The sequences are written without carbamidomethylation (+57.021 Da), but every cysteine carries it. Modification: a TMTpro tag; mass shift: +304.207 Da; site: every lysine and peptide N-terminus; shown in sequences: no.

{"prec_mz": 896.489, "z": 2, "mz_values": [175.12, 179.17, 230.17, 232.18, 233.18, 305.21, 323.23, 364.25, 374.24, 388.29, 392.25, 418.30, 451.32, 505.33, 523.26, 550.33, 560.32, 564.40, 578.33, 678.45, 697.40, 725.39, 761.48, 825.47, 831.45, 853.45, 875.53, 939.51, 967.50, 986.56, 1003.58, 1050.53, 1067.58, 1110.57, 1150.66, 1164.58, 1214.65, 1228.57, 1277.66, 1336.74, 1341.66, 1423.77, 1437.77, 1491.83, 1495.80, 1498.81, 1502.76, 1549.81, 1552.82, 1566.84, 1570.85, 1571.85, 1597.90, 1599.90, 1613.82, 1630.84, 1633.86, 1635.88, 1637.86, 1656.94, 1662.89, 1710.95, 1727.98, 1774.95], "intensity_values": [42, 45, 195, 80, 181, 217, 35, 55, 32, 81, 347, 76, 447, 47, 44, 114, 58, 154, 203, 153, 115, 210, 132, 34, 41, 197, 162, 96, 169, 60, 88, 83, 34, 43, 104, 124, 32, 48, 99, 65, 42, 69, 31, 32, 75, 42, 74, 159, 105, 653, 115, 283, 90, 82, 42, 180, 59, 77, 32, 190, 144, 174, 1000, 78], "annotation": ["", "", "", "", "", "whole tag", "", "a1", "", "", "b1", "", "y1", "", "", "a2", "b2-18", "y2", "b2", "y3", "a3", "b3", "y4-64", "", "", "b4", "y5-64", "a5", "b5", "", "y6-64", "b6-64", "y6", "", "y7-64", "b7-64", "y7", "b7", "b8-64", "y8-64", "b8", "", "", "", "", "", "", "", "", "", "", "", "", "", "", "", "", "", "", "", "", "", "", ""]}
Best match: SWFQNM[+15.9949]NLK
Confidence: high
Lower-ranked matches: -
Mods: oxidation on M6
Calculated mass: 1790.9635 Da
Matched intensity: 42%
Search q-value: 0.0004
Protein: Methionine--tRNA ligase, cytoplasmic (MARS, A0A9F2PLK3)
Location: 220-228
Protein's organism: Python bivittatus
Observed mass: 1790.963 Da

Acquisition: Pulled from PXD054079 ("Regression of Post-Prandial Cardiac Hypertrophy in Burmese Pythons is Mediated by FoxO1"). Organism(s): Python bivittatus. Sample details: material: heart ventricle tissue; mixed: pooled feeding timepoints (TMT multiplex). The sample was digested using trypsin. Instrument for these spectra: Q Exactive HF-X. Note that fragments of known charge are reported as if singly charged.